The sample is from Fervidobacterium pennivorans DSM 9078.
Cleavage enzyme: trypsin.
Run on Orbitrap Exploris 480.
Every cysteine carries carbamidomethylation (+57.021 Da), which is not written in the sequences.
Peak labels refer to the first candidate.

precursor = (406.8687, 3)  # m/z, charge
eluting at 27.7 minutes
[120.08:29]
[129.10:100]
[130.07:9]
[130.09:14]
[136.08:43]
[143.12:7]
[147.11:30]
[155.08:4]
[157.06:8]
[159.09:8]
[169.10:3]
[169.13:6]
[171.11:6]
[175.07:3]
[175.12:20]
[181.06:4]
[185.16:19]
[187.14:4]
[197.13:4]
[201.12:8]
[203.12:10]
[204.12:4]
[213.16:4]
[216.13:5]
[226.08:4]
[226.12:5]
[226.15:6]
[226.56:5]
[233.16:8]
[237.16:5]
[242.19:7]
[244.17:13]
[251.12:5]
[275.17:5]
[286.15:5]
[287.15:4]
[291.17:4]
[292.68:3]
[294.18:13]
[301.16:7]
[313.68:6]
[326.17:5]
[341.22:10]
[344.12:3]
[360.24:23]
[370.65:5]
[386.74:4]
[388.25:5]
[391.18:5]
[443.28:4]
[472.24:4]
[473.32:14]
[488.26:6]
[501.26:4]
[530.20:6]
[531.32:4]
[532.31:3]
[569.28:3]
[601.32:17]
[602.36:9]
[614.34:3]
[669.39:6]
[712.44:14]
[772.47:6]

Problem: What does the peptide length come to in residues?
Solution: Length: 9 residues.

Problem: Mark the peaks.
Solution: y1 (147.11), y2 (244.17), y3 (341.22), y3^2 (171.11), y5^2 (313.68), y7^2 (488.26), y1-18 (129.10), y1-17 (130.09), y2-18 (226.15), b2-18 (226.08), WREP internal (569.28), imm. Y (136.08), imm. W (159.09)

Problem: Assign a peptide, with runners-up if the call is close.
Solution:
- ENYWREPPK, confident

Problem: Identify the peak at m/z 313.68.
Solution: The m/z 313.68 peak is y5^2, meaning the last 5 residues (REPPK), charge 2+.

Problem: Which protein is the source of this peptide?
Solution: ABC-type dipeptide transport system, periplasmic component (Ferpe_0761, H9UBI5), residues 275 to 283.

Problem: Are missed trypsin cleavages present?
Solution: 1, on the C-terminal side of R5.